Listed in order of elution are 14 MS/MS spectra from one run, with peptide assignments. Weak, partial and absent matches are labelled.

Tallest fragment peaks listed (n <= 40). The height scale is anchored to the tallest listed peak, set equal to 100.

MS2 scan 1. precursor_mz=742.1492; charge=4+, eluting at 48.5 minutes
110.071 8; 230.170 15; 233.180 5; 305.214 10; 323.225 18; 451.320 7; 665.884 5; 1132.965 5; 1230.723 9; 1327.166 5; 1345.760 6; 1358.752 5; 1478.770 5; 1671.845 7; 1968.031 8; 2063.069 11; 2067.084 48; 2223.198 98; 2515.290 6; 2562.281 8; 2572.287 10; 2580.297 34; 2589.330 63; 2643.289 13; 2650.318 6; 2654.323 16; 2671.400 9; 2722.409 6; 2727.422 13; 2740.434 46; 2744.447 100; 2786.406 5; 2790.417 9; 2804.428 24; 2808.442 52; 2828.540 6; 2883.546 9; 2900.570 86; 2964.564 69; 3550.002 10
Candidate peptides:
1. [+304.2071]-YK[+304.2071]ENSQM[+15.9949]DDK[+304.2071]W[+31.9898]EK[+304.2071] - weak
Observed mass: 2964.568 Da
Annotated peaks: 451.320 (y1 +K[+304.2071]), 1230.723 (y4 +K[+304.2071]W[+31.9898]E), 1345.760 (y5 +D), 1358.752 (b6), 1671.845 (b9-CH4SO), 305.214 (whole tag)

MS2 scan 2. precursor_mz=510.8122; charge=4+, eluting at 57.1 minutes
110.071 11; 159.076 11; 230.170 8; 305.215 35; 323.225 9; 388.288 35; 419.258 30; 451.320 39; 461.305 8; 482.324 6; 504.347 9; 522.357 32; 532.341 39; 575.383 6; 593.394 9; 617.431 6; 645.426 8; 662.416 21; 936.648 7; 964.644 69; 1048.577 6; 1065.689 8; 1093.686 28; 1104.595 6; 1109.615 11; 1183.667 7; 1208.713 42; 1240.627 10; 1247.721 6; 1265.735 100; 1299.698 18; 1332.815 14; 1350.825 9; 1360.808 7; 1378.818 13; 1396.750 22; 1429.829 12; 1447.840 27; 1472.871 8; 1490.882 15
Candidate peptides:
1. [+304.2071]-NLK[+304.2071]EDGIS[-18.0106]AAK[+304.2071] - strong
Modifications: a TMTpro tag on the N-terminus, a TMTpro tag on K3, dehydration on S8 and a TMTpro tag on K11
Bond coverage: 10 of 10
Species: Rattus norvegicus
Observed mass: 2039.220 Da
Annotated peaks: 451.320 (y1 +K[+304.2071]), 522.357 (y2 +A), 593.394 (y3 +A), 662.416 (y4 +S[-18.0106]), 419.258 (b1 +[+304.2071]-N), 532.341 (b2 +L), 964.644 (b3 +K[+304.2071]), 1093.686 (b4 +E), 1208.713 (b5 +D), 1265.735 (b6 +G), 1378.818 (b7 +I), 1447.840 (b8 +S[-18.0106]), 575.383 (y3-H2O), 1490.882 (y9-H2O), 1247.721 (b6-H2O), 1360.808 (b7-H2O), 1429.829 (b8-H2O), 504.347 (a2), 936.648 (a3), 1065.689 (a4), 1350.825 (a7), 305.215 (whole tag)

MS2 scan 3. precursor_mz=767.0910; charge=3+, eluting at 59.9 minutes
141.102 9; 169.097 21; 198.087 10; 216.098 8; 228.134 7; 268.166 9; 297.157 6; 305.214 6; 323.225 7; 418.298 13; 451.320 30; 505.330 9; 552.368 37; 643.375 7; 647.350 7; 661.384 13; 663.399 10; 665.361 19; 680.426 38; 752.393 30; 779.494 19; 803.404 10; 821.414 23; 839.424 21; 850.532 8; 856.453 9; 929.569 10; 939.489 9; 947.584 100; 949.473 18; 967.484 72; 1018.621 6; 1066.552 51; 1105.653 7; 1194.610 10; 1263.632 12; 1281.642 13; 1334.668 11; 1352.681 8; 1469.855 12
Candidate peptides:
1. [+304.2071]-LSC[+57.0215]SSQVQSAPAVQTK[+304.2071] - very strong
Modifications: a TMTpro tag on the N-terminus, carbamidomethylation on C3 and a TMTpro tag on K16
Bond coverage: 15 of 15
Species: Rattus norvegicus
Observed mass: 2298.251 Da
Termini: one end was not made by the enzyme
Annotated peaks: 451.320 (y1 +K[+304.2071]), 552.368 (y2 +T), 680.426 (y3 +Q), 779.494 (y4 +V), 850.532 (y5 +A), 947.584 (y6 +P), 1018.621 (y7 +A), 1105.653 (y8 +S), 418.298 (b1 +[+304.2071]-L), 505.330 (b2 +S), 665.361 (b3 +C[+57.0215]), 752.393 (b4 +S), 839.424 (b5 +S), 967.484 (b6 +Q), 1066.552 (b7 +V), 1194.610 (b8 +Q), 1281.642 (b9 +S), 1352.681 (b10 +A), 663.399 (y3-NH3), 929.569 (y6-H2O), 647.350 (b3-H2O), 821.414 (b5-H2O), 949.473 (b6-H2O), 1263.632 (b9-H2O), 1334.668 (b10-H2O), 939.489 (a6), 141.102 (int(AP-CO)), 169.097 (int(AP)), 198.087 (int(SQ-H2O)), 216.098 (int(SQ)), 228.134 (int(QV)), 268.166 (int(PAV)), 305.214 (whole tag)

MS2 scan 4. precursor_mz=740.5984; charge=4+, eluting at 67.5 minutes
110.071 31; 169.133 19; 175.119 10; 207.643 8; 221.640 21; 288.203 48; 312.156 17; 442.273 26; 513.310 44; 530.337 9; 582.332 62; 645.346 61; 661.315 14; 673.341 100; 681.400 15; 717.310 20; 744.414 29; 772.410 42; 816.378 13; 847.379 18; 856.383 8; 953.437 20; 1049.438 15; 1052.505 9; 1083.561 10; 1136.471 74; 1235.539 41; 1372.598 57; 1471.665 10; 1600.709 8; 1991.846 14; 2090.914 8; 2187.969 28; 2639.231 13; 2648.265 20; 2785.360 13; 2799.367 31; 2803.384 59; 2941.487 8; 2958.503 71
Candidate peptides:
1. [+304.2071]-HAC[+57.0215]VPVDFEEVHVSSN[+0.9840]ADEEDIR - very strong
Modifications: a TMTpro tag on the N-terminus, carbamidomethylation on C3 and deamidation on N16
Bond coverage: 17 of 22
Species: Rattus norvegicus
Observed mass: 2958.364 Da
Annotated peaks: 175.119 (y1 +R), 288.203 (y2 +I), 661.315 (y5 +EED), 847.379 (y7 +AD), 1049.438 (y9 +SN[+0.9840]), 1136.471 (y10 +S), 1235.539 (y11 +V), 1372.598 (y12 +H), 1471.665 (y13 +V), 1600.709 (y14 +E), 1991.846 (y17 +DFE), 2090.914 (y18 +V), 2187.969 (y19 +P), 442.273 (b1 +[+304.2071]-H), 221.640 (b1(2+)), 513.310 (b2 +A), 673.341 (b3 +C[+57.0215]), 772.410 (b4 +V), 1083.561 (b7 +PVD), 645.346 (a3), 744.414 (a4), 312.156 (int(PVD)), 717.310 (int(PVDFEE)), 110.071 (Imm-H)

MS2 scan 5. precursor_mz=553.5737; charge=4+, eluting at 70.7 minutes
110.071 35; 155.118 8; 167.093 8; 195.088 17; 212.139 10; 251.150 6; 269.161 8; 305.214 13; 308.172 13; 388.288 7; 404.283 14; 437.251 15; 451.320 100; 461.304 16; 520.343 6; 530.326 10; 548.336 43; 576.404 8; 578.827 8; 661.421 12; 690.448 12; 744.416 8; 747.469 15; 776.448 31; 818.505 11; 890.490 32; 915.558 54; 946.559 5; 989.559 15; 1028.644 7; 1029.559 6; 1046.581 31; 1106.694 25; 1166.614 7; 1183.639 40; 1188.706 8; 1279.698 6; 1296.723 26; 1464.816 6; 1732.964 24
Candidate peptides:
1. [+304.2071]-VGSLDNVGHLPAGGT[-18.0106]VK[+304.2071] - strong
Modifications: a TMTpro tag on the N-terminus, dehydration on T15 and a TMTpro tag on K17
Bond coverage: 14 of 16
Species: Rattus norvegicus
Observed mass: 2210.266 Da
Annotated peaks: 451.320 (y1 +K[+304.2071]), 690.448 (y4 +GT[-18.0106]V), 747.469 (y5 +G), 818.505 (y6 +A), 915.558 (y7 +P), 1028.644 (y8 +L), 404.283 (b1 +[+304.2071]-V), 461.304 (b2 +G), 548.336 (b3 +S), 661.421 (b4 +L), 776.448 (b5 +D), 890.490 (b6 +N), 989.559 (b7 +V), 1046.581 (b8 +G), 1183.639 (b9 +H), 1296.723 (b10 +L), 1464.816 (b12 +PA), 1732.964 (y15-H2O), 530.326 (b3-H2O), 1029.559 (b8-NH3), 1166.614 (b9-NH3), 1279.698 (b10-NH3), 520.343 (a3), 167.093 (int(GH-CO)), 195.088 (int(GH)), 251.150 (int(HL)), 308.172 (int(GHL)), 110.071 (Imm-H), 305.214 (whole tag)

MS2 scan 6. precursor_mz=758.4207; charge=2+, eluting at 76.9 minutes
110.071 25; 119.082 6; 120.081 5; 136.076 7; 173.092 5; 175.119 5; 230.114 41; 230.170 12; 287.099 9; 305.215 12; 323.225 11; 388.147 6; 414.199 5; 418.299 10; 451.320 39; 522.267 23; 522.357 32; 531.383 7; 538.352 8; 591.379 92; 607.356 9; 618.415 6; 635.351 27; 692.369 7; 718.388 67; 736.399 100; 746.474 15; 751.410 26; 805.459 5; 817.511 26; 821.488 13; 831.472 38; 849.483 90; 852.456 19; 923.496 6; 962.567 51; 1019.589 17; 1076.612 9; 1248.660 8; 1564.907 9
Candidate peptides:
1. [+304.2071]-ILSQAPSTPSPN - strong
Modifications: a TMTpro tag on the N-terminus
Bond coverage: 7 of 11
Species: Rattus norvegicus
Observed mass: 1514.827 Da
Termini: one end was not made by the enzyme
Annotated peaks: 230.114 (y2 +PN), 414.199 (y4 +PS), 418.299 (b1 +[+304.2071]-I), 531.383 (b2 +L), 618.415 (b3 +S), 746.474 (b4 +Q), 817.511 (b5 +A), 305.215 (whole tag)

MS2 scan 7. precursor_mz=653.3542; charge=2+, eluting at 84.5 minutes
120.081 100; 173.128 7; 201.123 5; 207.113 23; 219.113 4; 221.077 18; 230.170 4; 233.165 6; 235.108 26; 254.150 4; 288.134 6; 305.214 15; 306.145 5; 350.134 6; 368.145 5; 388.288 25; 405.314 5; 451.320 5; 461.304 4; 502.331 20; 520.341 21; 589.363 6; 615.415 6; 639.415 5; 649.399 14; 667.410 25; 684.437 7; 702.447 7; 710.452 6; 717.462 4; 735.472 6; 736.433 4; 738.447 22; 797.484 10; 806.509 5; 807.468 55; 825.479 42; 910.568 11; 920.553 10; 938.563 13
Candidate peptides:
1. K[+304.2071]SFASLFSD - strong
Modifications: a TMTpro tag on K1
Bond coverage: 6 of 8
Observed mass: 1304.694 Da
Annotated peaks: 221.077 (y2 +SD), 368.145 (y3 +F), 520.341 (b2 +K[+304.2071]S), 667.410 (b3 +F), 738.447 (b4 +A), 825.479 (b5 +S), 938.563 (b6 +L), 350.134 (y3-H2O), 502.331 (b2-H2O), 649.399 (b3-H2O), 807.468 (b5-H2O), 920.553 (b6-H2O), 405.314 (a1), 639.415 (a3), 710.452 (a4), 797.484 (a5), 910.568 (a6), 173.128 (int(SL-CO)), 201.123 (int(SL)), 207.113 (int(SF-CO)), 219.113 (int(FA)), 235.108 (int(SF)), 288.134 (int(SFA-H2O)), 306.145 (int(SFA)), 120.081 (Imm-F), 305.214 (whole tag)

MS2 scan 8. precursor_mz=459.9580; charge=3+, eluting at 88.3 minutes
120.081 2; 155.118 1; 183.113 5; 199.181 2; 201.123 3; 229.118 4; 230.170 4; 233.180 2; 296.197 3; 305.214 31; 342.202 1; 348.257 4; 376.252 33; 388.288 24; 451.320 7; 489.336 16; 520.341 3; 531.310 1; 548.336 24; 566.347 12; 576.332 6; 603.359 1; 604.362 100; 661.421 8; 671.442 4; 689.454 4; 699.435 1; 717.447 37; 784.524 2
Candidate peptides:
1. [+304.2071]-ALDLLD[-18.0106]K[+304.2071] - strong
Modifications: a TMTpro tag on the N-terminus, dehydration on D6 and a TMTpro tag on K7
Bond coverage: 6 of 6
Observed mass: 1376.852 Da
Annotated peaks: 451.320 (y1 +K[+304.2071]), 548.336 (y2 +D[-18.0106]), 661.421 (y3 +L), 376.252 (b1 +[+304.2071]-A), 489.336 (b2 +L), 604.362 (b3 +D), 717.447 (b4 +L), 531.310 (y2-NH3), 699.435 (b4-H2O), 348.257 (a1), 689.454 (a4), 201.123 (int(LD-CO)), 229.118 (int(LD)), 342.202 (int(LDL)), 305.214 (whole tag)

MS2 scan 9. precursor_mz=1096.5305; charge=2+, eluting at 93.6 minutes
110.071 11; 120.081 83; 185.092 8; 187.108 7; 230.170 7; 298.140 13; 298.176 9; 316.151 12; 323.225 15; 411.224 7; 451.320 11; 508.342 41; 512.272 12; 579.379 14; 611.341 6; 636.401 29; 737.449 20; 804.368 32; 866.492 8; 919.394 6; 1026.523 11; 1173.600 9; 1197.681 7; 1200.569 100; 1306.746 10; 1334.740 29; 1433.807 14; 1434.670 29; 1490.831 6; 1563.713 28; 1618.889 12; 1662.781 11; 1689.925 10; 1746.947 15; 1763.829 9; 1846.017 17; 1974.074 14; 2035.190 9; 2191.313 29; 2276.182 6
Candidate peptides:
1. DVTLTVEYAPALDSVGC[+57.0215]PER - strong
Modifications: carbamidomethylation on C17
Bond coverage: 8 of 19
Species: Rattus norvegicus
Observed mass: 2191.046 Da
Annotated peaks: 804.368 (y7), 919.394 (y8 +D), 1200.569 (y11 +PAL), 1434.670 (y13 +YA), 1563.713 (y14 +E), 1662.781 (y15 +V), 1763.829 (y16 +T), 316.151 (b3 +DVT), 298.140 (b3-H2O), 411.224 (b4-H2O), 512.272 (b5-H2O), 611.341 (b6-H2O), 187.108 (a2)

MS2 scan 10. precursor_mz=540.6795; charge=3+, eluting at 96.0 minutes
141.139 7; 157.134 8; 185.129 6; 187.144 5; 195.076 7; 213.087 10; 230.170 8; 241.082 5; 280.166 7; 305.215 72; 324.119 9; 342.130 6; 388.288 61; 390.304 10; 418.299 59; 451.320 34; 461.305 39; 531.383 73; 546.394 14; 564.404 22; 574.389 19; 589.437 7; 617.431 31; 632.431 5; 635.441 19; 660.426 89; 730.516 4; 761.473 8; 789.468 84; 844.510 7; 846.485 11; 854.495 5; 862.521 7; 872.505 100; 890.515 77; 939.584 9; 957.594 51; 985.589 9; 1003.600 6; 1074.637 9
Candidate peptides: none found
Observed mass: 1619.017 Da

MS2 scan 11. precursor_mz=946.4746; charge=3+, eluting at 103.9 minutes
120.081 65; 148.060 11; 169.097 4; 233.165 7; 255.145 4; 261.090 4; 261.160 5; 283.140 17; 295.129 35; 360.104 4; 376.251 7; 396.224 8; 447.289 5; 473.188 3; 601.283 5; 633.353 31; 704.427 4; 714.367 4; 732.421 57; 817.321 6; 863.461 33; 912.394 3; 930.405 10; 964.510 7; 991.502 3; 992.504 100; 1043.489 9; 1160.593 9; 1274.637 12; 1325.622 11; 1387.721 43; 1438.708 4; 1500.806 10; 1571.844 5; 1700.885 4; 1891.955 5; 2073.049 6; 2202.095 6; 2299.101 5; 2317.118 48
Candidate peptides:
1. AAGEVMEPANLLAEEK[+304.2071]DEDLLFE - moderate
Observed mass: 2836.402 Da
Annotated peaks: 148.060 (y1 +E), 295.129 (y2 +F), 2073.049 (b17), 2202.095 (b18 +E), 2317.118 (b19 +D), 2299.101 (b19-H2O), 283.140 (int(PAN)), 360.104 (int(DED)), 396.224 (int(PANL)), 473.188 (int(DEDL)), 120.081 (Imm-F)

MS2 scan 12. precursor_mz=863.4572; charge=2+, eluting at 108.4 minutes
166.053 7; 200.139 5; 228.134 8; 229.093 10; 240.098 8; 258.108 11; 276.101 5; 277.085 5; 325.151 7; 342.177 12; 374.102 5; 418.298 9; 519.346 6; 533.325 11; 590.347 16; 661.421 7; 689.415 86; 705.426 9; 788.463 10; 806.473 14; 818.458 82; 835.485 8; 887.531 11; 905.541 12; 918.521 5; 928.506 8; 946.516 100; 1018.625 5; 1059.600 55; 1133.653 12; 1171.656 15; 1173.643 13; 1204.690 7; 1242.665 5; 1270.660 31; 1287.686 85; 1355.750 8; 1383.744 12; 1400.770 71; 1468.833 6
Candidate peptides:
1. [+304.2071]-TLWTVLDAIDQM[+15.9949] - strong
Modifications: a TMTpro tag on the N-terminus and oxidation on M12
Bond coverage: 8 of 11
Species: Rattus norvegicus
Observed mass: 1724.900 Da
Termini: one end was not made by the enzyme
Annotated peaks: 166.053 (y1 +M[+15.9949]), 519.346 (b2 +[+304.2071]-TL), 705.426 (b3 +W), 806.473 (b4 +T), 905.541 (b5 +V), 1018.625 (b6 +L), 1133.653 (b7 +D), 1204.690 (b8 +A), 276.101 (y2-H2O), 277.085 (y2-NH3), 788.463 (b4-H2O), 887.531 (b5-H2O)

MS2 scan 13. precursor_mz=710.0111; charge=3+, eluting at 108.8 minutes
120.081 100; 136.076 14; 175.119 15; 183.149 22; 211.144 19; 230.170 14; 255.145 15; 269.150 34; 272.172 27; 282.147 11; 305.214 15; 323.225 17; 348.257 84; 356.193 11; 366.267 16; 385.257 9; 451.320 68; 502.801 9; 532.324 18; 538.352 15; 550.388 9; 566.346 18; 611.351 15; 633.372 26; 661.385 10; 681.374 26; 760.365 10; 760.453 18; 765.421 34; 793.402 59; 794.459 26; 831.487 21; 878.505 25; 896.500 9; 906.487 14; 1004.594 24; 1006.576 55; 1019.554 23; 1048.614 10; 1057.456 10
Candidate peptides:
1. QNLFQEAEDFLC[+57.0215]TFLPR - very strong
Modifications: carbamidomethylation on C12
Bond coverage: 9 of 16
Observed mass: 2127.011 Da
Annotated peaks: 175.119 (y1 +R), 272.172 (y2 +P), 385.257 (y3 +L), 532.324 (y4 +F), 633.372 (y5 +T), 793.402 (y6 +C[+57.0215]), 906.487 (y7 +L), 356.193 (b3 +QNL), 760.365 (b6 +FQE), 255.145 (y2-NH3), 1057.456 (b9-H2O), 120.081 (Imm-F)

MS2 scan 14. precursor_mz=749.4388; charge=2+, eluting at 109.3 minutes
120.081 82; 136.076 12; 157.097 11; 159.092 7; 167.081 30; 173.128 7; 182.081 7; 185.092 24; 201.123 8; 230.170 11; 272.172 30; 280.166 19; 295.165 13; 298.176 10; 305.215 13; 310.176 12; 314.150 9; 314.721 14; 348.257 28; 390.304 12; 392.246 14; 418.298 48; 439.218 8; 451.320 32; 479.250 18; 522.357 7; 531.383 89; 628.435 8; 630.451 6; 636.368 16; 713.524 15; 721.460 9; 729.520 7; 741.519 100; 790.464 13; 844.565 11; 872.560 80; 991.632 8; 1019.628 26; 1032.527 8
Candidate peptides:
1. [+304.2071]-ILPIMFPSLY - very strong
Modifications: a TMTpro tag on the N-terminus
Bond coverage: 8 of 9
Observed mass: 1496.863 Da
Termini: one end was not made by the enzyme
Annotated peaks: 182.081 (y1 +Y), 295.165 (y2 +L), 479.250 (y4 +PS), 418.298 (b1 +[+304.2071]-I), 531.383 (b2 +L), 628.435 (b3 +P), 741.519 (b4 +I), 872.560 (b5 +M), 1019.628 (b6 +F), 390.304 (a1), 713.524 (a4), 844.565 (a5), 991.632 (a6), 157.097 (int(PS-CO)), 167.081 (int(PS-H2O)), 173.128 (int(SL-CO)), 185.092 (int(PS)), 201.123 (int(SL)), 280.166 (int(PSL-H2O)), 298.176 (int(PSL)), 120.081 (Imm-F), 136.076 (Imm-Y), 305.215 (whole tag)

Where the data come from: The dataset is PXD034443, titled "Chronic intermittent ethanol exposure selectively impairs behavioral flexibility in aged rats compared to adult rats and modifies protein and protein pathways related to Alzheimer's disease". Source organism: Rattus norvegicus. Experimental condition: material: hippocampus; time: young adult (8 weeks old at start); tmt mix: ethanol gavage and water gavage rats; fraction: 7. The digestion used trypsin. The measurements were made on Q Exactive HF.